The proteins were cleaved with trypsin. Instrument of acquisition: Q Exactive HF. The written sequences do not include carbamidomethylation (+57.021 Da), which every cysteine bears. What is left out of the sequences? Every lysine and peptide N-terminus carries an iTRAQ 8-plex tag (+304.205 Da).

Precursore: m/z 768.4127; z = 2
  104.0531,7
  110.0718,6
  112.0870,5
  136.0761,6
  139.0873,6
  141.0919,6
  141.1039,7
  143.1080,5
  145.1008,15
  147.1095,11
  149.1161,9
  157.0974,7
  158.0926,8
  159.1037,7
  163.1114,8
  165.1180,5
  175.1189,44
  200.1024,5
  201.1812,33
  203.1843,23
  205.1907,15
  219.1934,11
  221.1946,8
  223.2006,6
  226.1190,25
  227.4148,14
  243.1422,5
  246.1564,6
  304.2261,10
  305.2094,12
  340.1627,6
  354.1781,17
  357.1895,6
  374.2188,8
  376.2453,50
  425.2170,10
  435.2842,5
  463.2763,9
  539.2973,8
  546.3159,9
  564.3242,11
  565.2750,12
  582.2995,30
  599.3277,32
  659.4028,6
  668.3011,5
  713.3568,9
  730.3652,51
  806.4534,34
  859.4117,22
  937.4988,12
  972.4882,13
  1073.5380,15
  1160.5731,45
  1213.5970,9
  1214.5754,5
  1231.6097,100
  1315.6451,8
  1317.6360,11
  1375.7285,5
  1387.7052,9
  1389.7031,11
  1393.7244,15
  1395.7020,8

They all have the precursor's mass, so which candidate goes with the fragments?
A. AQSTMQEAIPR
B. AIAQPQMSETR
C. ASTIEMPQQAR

Answer: C
How many b and y ions match? 3 for A, 3 for B and 14 for C.

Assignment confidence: very high
Fragment annotation: 175.1189 -> y1, 246.1564 -> y2, 374.2188 -> y3, 599.3277 -> y5, 730.3652 -> y6, 859.4117 -> y7, 972.4882 -> y8, 1073.5380 -> y9, 1160.5731 -> y10, 376.2453 -> b1, 463.2763 -> b2, 564.3242 -> b3, 806.4534 -> b5, 937.4988 -> b6, 158.0926 -> y1-NH3, 357.1895 -> y3-NH3, 582.2995 -> y5-NH3, 546.3159 -> b3-H2O, 659.4028 -> b4-H2O, 435.2842 -> a2, 200.1024 -> int(QA), 226.1190 -> int(PQ), 354.1781 -> int(PQQ), 425.2170 -> int(PQQA), 104.0531 -> imm. M, 112.0870 -> imm. R-NH3